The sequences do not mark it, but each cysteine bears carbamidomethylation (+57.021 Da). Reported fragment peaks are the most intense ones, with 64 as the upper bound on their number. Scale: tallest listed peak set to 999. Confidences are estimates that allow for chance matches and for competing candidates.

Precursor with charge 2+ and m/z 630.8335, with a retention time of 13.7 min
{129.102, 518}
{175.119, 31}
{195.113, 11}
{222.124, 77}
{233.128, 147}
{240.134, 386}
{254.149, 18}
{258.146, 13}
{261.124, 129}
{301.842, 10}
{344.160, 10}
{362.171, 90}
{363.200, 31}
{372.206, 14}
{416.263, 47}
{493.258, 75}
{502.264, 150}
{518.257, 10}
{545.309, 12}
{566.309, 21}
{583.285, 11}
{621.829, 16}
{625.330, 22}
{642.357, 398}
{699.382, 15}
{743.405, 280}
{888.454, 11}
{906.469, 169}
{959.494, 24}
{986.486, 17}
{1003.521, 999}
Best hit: EKPYTPEQIR
Certainty: 99%
Modifications: none
Error: +1.1 ppm
Bonds covered: 8 of 9
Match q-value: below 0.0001
Neutral mass: 1259.652 Da
Order not shown by the fragments: Q8-I9
Ion assignments: 175.12 = y(1) | 416.26 = y(3) | 545.31 = y(4) | 642.36 = y(5) | 743.41 = y(6) | 372.21 = y(6)^2 | 906.47 = y(7) | 1003.52 = y(8) | 502.26 = y(8)^2 | 566.31 = y(9)^2 | 258.15 = b(2) | 518.26 = b(4) | 625.33 = y(5)-NH3 | 363.20 = y(6)-H2O^2 | 888.45 = y(7)-H2O | 986.49 = y(8)-NH3 | 493.26 = y(8)-H2O^2 | 240.13 = b(2)-H2O | 621.83 = precursor-H2O^2 | 233.13 = internal-PY-CO | 261.12 = internal-PY | 344.16 = internal-PYT-H2O | 362.17 = internal-PYT

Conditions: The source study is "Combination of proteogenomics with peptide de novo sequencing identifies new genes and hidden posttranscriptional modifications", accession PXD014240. Organism: Sordaria macrospora. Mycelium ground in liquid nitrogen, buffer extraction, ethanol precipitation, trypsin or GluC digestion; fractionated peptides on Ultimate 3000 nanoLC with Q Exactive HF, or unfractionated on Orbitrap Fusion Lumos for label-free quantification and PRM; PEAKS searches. The sample: strain: R19027 (wild type); genotype: wild type; genome: PRJNA391581; material: mycelium; time: 7 days; medium: BMM liquid medium; method: trypsin digestion, pH 8. For digestion, trypsin was used.